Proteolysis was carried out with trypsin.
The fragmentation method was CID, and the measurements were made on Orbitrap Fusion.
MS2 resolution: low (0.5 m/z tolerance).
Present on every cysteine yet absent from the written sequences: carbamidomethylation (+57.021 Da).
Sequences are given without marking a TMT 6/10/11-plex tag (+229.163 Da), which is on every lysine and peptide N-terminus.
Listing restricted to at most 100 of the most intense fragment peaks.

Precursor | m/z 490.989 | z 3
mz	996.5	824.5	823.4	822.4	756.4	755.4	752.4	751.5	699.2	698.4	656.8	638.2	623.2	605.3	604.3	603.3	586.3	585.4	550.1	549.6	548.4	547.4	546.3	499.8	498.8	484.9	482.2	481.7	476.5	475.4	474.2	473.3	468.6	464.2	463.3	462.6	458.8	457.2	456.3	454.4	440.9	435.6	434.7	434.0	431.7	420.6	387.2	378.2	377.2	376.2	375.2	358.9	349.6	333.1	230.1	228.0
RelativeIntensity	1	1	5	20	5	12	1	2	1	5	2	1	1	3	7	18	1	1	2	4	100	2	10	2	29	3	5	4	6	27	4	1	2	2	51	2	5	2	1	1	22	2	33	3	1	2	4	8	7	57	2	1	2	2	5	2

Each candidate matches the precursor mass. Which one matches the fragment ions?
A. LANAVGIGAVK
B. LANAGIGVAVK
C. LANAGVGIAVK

Best fit: A
Count the b and y ions that match: 9 for A, 5 for B and 7 for C.

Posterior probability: 0.99
Annotation: 548.4 b10++ | 376.2 y1 | 463.3 b8++ | 434.7 b7++ | 498.8 b9++ | 475.4 y2 | 603.3 y4 | 755.4 b6 | 546.3 y3 | 378.2 b6++ | 377.2 y1 13C | 604.3 y4 13C | 476.5 y2 13C | 756.4 b6 13C | 698.4 b5 | 387.2 y6++ | 547.4 y3 13C | 996.5 b9